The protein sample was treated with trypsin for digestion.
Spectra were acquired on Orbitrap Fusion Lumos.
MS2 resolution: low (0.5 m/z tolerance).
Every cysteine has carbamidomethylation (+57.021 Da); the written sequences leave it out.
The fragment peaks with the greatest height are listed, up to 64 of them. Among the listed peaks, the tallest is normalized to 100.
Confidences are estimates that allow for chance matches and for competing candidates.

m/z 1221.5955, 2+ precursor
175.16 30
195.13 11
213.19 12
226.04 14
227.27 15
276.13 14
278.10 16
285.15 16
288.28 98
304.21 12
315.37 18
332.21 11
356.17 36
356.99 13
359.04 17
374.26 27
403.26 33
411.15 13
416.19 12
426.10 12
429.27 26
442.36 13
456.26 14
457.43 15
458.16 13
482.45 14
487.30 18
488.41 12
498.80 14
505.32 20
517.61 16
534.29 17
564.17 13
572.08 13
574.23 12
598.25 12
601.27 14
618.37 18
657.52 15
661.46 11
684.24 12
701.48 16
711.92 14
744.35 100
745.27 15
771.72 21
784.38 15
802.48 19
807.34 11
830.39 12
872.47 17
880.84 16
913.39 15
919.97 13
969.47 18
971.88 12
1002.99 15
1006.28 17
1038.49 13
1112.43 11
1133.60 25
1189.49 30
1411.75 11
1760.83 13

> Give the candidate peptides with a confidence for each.
#1 NSTAMLTTFNEVNM[Oxidation]KPIMDLR, confident

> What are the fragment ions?
744.35 y6, 288.28 y2, 356.17 b4-H2O, 403.26 y3, 175.16 y1, 374.26 b4, 1133.60 y9, 505.32 b5, 802.48 b8-H2O, 969.47 y16 2+, 487.30 b5-H2O, 618.37 b6, 534.29 y4, 872.47 y7, 285.15 b3-H2O, 701.48 b7-H2O, 745.27 y6 isotope, 601.27 b6-NH3

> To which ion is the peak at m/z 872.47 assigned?
For m/z 872.47, the assignment is y7: the last 7 residues (KPIMDLR), charge 1+.

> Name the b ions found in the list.
b4, b5 and b6.